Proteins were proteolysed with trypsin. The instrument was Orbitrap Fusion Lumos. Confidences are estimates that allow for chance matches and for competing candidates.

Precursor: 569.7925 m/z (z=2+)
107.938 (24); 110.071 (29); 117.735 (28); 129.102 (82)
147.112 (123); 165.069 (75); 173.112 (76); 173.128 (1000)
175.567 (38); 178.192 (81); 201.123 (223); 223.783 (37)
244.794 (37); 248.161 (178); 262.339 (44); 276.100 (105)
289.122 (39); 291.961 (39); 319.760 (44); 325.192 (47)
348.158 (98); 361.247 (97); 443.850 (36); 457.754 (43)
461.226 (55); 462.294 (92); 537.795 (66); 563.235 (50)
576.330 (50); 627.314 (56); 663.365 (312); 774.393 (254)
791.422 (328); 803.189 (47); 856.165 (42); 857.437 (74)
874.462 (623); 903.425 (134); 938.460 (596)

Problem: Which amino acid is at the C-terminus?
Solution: Lysine, i.e. K.

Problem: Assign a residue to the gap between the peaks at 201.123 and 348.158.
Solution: The spacing comes out at 147.035. That corresponds to methionine (M) with oxidation, residue mass 147.035.

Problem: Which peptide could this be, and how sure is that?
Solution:
  SIM[Oxidation]QSNTLTK (prob. 99%)

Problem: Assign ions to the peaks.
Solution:
129.102	y1-H2O
147.112	y1
173.128	a2
201.123	b2
248.161	y2
276.100	internal M[Oxidation]Q
348.158	b3
361.247	y3
461.226	y8-NH3++
462.294	y4
537.795	parent-CH4SO++
576.330	y5
663.365	y6
774.393	y7-NH3
791.422	y7
874.462	y8-CH4SO
938.460	y8

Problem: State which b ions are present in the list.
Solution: b2 and b3.

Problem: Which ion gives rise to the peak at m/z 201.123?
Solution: The m/z 201.123 peak is b2, meaning the first 2 residues (SI), charge 1+.

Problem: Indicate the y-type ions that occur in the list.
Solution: y1, y2, y3, y4, y5, y6, y7 and y8.

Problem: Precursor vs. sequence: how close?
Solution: A theoretical m/z of 569.7923 puts the error at +0.4 ppm.